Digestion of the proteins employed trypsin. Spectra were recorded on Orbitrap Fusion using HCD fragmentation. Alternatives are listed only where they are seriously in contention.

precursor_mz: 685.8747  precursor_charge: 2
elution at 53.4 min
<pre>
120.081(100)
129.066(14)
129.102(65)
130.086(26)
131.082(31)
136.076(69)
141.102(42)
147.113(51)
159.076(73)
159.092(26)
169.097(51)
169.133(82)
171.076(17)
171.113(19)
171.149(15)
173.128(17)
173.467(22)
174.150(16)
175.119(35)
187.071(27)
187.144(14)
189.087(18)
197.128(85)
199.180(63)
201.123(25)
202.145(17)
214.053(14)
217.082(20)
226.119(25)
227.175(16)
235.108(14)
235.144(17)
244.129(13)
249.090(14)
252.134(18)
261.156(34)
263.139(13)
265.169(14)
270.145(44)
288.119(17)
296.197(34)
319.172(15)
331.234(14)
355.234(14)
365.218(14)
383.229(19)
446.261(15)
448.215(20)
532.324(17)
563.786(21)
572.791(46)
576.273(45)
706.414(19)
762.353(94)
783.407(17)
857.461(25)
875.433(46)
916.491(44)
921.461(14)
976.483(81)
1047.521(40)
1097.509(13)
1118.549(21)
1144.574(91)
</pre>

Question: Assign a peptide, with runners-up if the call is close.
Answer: LLPATLWQESGR [very high, 99%]

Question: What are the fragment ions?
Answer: 175.119 is y1+, 319.172 is y3+, 448.215 is y4+, 576.273 is y5+, 762.353 is y6+, 875.433 is y7+, 976.483 is y8+, 1047.521 is y9+, 1144.574 is y10+, 572.791 is y10++, 227.175 is b2+, 563.786 is y10-H2O++, 199.180 is a2+, 252.134 is internal-PAT-H2O, 270.145 is internal-PAT, 383.229 is internal-LPAT, 159.092 is W immonium

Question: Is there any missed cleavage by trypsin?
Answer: It has none.